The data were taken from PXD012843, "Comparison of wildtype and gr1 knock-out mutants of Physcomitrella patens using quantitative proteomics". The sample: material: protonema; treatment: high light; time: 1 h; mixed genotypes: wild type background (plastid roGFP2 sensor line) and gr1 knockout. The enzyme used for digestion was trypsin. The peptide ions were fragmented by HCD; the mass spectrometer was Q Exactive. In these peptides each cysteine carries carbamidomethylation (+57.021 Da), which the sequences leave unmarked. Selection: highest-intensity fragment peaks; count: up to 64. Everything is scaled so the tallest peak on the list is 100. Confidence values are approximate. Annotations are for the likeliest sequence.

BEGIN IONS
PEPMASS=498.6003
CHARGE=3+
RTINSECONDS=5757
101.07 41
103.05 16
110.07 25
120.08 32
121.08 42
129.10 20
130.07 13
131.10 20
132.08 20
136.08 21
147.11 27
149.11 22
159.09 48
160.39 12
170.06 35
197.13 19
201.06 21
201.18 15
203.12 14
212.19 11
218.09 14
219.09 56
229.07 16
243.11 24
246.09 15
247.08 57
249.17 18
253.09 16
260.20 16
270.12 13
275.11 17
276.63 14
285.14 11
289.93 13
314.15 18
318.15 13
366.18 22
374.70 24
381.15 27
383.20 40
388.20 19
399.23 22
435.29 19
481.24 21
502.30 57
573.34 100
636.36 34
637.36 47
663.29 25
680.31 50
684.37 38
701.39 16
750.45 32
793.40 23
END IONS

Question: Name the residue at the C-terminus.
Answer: Lysine, i.e. K.

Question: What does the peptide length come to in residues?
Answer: The peptide has 13 residues.

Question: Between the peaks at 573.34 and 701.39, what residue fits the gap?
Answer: It works out to 128.05, which fits glutamine (Q) (residue mass 128.06).

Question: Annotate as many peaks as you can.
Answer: imm(Q) = 101.07, imm(H) = 110.07, y1-H2O = 129.10, y1 = 147.11, imm(W) = 159.09, int(GAN) = 243.11, y2 = 260.20, b4 2+ = 276.63, int(AGAN) = 314.15, int(LHD) = 366.18, int(HDQ) = 381.15, b6-H2O 2+ = 388.20, y8-NH3 2+ = 399.23, y5 = 502.30, y6 = 573.34, b5-NH3 = 663.29, b5 = 680.31, y7-NH3 = 684.37, y7 = 701.39, b6 = 793.40

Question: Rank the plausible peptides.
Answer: WLHDQLQAGANIK, very strong, 99%

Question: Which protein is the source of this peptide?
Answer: Sulfurtransferase (LOC112286790, A9SGZ1), residues 140 to 152.

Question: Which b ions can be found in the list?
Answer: b4, b5 and b6.

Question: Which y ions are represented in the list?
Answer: y1, y2, y5, y6 and y7.